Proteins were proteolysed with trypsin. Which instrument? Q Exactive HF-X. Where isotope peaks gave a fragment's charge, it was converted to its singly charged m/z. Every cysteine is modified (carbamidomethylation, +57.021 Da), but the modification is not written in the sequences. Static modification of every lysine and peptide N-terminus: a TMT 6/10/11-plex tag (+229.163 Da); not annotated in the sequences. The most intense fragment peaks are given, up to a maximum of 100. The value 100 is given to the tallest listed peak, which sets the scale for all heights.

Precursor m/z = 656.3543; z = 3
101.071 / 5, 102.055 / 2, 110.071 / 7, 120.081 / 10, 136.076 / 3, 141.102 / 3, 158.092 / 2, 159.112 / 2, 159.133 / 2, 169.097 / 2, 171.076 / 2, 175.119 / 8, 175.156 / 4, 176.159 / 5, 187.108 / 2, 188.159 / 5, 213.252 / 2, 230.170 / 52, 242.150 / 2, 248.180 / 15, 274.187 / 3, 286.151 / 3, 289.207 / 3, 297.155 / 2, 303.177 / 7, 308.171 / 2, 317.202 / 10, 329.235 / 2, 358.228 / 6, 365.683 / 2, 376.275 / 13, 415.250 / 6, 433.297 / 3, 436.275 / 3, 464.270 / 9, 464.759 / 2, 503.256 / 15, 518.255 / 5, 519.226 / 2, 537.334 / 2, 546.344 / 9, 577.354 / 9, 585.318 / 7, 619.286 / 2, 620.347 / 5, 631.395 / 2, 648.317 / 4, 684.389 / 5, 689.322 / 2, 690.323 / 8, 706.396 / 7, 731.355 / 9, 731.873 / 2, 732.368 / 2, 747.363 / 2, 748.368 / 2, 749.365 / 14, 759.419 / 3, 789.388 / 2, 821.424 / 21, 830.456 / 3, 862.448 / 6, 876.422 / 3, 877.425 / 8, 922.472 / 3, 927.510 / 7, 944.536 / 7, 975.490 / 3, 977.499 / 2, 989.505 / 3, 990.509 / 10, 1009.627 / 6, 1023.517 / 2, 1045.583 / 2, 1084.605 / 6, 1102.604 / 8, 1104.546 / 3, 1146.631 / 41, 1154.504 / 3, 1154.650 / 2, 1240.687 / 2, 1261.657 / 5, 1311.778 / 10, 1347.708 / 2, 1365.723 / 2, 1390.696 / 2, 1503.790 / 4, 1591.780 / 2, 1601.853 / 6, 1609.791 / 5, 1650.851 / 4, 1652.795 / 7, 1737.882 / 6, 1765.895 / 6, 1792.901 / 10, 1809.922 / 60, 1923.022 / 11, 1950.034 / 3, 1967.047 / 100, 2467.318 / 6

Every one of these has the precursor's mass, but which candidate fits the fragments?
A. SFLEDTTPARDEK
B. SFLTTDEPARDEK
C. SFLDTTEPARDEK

SFLEDTTPARDEK, choice A.

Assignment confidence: secure, 99%
Peaks accounted for:
102.06,immonium E
120.08,immonium F
230.17,whole tag
289.21,a1
317.20,b1
376.28,y1
436.28,a2
464.27,b2
577.35,b3
620.35,y3
706.40,b4
731.87,b11(2+)
759.42,y4-17
821.42,b5
830.46,y5-17
922.47,b6
927.51,y6-17
944.54,y6
1023.52,b7
1045.58,y7
1146.63,y8
1261.66,y9
1347.71,b10
1390.70,y10
1503.79,y11
1591.78,b12
1650.85,y12
1967.05,parent